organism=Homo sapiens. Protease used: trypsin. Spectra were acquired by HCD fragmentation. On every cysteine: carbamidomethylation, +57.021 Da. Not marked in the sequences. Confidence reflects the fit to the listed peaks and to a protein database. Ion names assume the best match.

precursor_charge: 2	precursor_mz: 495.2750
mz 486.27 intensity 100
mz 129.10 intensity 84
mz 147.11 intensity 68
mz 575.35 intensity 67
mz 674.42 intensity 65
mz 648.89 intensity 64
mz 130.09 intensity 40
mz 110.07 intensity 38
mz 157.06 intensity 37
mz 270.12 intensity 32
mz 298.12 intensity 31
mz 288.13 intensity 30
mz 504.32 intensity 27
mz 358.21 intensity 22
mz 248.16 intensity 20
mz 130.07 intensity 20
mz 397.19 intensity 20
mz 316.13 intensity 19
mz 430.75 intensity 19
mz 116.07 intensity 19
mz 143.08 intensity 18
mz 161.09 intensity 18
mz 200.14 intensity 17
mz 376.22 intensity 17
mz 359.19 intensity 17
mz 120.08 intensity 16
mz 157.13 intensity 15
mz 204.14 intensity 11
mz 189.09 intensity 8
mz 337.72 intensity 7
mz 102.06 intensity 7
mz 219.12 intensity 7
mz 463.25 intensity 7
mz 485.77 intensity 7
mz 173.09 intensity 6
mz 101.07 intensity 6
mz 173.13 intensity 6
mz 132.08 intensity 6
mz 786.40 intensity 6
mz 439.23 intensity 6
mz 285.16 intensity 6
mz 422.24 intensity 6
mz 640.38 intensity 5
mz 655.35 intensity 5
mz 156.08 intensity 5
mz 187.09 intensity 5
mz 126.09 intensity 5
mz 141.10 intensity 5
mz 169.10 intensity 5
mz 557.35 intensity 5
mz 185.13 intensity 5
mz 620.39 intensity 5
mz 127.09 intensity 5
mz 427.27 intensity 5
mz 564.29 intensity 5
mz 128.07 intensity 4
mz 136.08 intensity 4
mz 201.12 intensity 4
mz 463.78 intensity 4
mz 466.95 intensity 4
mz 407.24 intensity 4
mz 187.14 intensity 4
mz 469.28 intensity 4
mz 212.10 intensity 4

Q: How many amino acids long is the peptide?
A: Length: 8 residues.

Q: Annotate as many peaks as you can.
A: y1 at 147.11 | y2 at 248.16 | y3 at 376.22 | y4 at 504.32 | y5 at 575.35 | y6 at 674.42 | y6^2 at 337.72 | y7^2 at 430.75 | b2 at 316.13 | y1-H2O at 129.10 | y1-NH3 at 130.09 | y3-H2O at 358.21 | y3-NH3 at 359.19 | y5-H2O at 557.35 | y7-NH3^2 at 422.24 | b2-H2O at 298.12 | b3-H2O at 397.19 | a1 at 102.06 | a2 at 288.13 | p-H2O^2 at 486.27 | internal-AK at 200.14 | imm Q at 101.07

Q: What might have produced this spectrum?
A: EWVAKQTK 0.99

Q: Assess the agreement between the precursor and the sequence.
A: Calculation gives m/z 495.2744, hence an error of +1.3 ppm.